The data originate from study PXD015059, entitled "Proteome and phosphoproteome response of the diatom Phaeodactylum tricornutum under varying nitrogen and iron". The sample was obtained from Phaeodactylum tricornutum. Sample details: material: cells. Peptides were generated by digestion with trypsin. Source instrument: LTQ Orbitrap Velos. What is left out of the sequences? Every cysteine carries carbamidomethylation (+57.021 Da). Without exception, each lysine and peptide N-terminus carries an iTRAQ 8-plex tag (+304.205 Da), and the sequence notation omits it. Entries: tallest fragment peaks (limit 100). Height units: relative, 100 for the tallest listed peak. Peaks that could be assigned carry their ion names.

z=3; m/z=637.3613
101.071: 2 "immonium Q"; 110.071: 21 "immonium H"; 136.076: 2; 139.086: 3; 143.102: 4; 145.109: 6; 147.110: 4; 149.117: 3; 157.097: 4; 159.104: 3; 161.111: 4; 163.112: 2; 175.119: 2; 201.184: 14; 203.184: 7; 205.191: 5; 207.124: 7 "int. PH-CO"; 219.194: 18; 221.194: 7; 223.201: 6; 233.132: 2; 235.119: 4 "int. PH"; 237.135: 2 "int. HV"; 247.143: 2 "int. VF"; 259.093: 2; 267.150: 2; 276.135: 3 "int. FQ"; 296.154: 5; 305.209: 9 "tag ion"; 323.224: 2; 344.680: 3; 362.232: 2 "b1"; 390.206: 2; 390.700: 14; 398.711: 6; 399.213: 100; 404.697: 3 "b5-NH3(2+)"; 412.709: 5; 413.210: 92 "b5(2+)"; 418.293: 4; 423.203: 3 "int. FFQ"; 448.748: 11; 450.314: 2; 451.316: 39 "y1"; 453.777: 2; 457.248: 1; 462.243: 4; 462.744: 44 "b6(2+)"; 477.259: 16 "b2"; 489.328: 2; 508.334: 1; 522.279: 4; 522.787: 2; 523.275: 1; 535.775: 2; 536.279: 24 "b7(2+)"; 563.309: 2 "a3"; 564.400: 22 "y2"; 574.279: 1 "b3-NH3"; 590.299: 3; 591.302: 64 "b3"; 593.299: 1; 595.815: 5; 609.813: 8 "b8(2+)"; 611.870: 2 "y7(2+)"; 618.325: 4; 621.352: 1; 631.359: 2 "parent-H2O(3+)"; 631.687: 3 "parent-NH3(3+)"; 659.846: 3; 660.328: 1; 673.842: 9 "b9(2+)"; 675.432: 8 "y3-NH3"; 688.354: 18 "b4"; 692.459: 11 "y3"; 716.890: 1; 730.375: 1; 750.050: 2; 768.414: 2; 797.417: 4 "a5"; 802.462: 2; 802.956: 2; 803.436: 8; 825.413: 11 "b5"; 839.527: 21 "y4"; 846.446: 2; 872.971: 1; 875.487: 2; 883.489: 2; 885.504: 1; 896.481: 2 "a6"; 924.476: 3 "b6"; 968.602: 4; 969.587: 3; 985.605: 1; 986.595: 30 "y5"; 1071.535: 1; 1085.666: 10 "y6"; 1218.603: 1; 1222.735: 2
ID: GDNPHVFFQIK
Est. probability: 0.99
Also possible: none in contention
Formula: C75[13C]14H136N22[15N]2O22
Monoisotopic mass: 1909.0671 Da
Intensity explained: 60%
Taxon: Phaeodactylum tricornutum
Order not shown by the fragments: none